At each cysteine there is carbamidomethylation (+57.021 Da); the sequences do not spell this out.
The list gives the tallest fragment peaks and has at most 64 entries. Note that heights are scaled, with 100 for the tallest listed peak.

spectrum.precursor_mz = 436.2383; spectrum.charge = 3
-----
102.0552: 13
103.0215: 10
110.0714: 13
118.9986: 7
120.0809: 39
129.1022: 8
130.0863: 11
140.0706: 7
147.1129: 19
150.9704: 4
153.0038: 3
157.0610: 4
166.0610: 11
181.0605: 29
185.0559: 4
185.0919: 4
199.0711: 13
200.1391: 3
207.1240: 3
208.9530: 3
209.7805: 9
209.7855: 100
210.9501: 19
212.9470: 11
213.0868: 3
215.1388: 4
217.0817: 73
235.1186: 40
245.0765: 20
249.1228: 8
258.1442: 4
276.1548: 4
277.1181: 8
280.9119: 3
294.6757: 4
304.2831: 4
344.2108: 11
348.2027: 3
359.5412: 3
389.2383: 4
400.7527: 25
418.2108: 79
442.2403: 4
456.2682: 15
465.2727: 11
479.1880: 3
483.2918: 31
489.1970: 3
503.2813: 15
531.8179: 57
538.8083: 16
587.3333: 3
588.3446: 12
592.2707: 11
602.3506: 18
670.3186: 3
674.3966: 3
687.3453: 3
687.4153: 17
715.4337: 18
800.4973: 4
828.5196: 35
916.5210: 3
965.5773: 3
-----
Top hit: DEPHLLVNIEK (99%)
Modifications: none; Monoisotopic mass: 1305.6929 Da; Cleavages seen: 9 of 10; From protein: Myb/SANT-like DNA-binding domain-containing protein 4 (MSANTD4, Q8NCY6); Organism: Homo sapiens; Measured neutral mass: 1305.693 Da
Peak identities:
- 217.08: a2
- 531.82: y9 2+
- 828.52: y7
- 483.29: y8 2+
- 245.08: b2
- 147.11: y1
- 602.35: y5
- 715.43: y6
- 503.28: y4
- 102.06: immonium E
- 110.07: immonium H
- 130.09: y1-NH3
- 592.27: b5
- 129.10: y1-H2O
- 276.15: y2
- 258.14: y2-H2O
- 389.24: y3
- 587.33: y10-H2O 2+
- 479.19: b4
- 674.40: int PHLLVN
- 687.35: b6-H2O
- 965.58: y8
- 348.20: int PHL

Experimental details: Sampled organism(s): Homo sapiens. Recorded for this sample: strain: U2OS; material: cells; extract: SUMO-modified peptides enriched; method: Q Exactive HF, fractionated; fraction: fraction 2. The fragmentation method was HCD.